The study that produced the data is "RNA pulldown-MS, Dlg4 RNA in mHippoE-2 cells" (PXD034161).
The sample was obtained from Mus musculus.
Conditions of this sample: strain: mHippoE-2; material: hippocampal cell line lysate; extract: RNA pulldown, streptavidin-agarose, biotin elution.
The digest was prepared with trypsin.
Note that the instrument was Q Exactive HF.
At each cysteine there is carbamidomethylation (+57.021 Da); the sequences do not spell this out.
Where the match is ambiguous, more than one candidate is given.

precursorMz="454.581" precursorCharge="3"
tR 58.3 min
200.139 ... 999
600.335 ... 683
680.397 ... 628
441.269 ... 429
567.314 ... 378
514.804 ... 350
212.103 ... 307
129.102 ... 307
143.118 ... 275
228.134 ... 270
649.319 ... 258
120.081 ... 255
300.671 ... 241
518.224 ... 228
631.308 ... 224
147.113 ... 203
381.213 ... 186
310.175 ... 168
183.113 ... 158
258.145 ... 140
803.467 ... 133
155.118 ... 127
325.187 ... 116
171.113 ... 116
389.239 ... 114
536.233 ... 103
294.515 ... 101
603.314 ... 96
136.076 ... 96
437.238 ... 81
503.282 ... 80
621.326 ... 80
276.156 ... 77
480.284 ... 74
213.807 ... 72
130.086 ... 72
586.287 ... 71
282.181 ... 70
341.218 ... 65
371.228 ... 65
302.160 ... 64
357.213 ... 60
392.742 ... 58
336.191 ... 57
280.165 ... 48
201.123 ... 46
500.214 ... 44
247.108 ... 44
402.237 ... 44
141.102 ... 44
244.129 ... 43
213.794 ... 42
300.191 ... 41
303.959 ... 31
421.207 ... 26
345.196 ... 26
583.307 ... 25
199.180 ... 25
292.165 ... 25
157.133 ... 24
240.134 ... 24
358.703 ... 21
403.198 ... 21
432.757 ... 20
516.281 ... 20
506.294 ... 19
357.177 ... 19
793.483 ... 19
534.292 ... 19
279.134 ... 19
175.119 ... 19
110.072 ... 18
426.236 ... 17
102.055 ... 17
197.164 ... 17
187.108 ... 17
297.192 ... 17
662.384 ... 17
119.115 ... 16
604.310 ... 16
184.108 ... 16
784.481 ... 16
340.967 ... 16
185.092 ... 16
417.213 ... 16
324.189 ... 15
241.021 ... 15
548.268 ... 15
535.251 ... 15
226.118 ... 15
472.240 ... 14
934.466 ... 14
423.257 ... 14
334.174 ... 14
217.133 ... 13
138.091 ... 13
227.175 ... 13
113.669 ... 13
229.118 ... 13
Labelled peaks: y1 +K 147.11; y2 +E 276.16; y3 +I 389.24; y4 +N 503.28; y5 +P 600.34; y5++ 300.67; y6++ +I 357.21; b3 +EYK 421.21; b4 +D 536.23; b5 +I 649.32; y1-H2O 129.10; y1-NH3 130.09; y2-H2O 258.15; y3-H2O 371.23; y5-NH3 583.31; b3-H2O 403.20; b4-H2O 518.22; b5-H2O 631.31; a1 102.06; a5 621.33; IPN internal 325.19; NIE internal 357.18; immonium Y 136.08
Call: EYKDIIPNIEK [0.99]
Modified residues: none
Elemental formula: C62H100N14O20
Bonds covered: 8 of 10
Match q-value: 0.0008
Protein: Small ribosomal subunit protein uS15m (Mrps15, Q9DC71)
Protein positions: 75-85
Species: Mus musculus
Measured neutral mass: 1360.721 Da